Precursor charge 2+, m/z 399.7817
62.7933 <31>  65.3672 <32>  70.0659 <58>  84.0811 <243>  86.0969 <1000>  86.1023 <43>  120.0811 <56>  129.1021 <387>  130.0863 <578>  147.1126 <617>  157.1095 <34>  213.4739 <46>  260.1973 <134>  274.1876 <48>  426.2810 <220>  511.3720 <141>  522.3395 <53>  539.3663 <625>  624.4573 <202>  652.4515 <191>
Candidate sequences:
1) RVVALIK (confidence 0.98)
Modified residues: none; Chemical formula: C37H71N11O8; Theoretical neutral mass: 797.5487 Da; Precursor mass error: +0.2 ppm; Share of listed intensity explained: 93%
Matched peaks: 84.08 [K-NH3 immonium]; 86.10 [L/I immonium]; 129.10 [y1-H2O]; 130.09 [y1-NH3]; 147.11 [y1]; 260.20 [y2]; 426.28 [b4]; 511.37 [a5]; 522.34 [b5-NH3]; 539.37 [b5]; 624.46 [a6]; 652.45 [b6]

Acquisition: Source organism: Microbacterium sp. Sample details: strain: Viu2A. Digestion protease: trypsin. Instrument used: Q Exactive HF.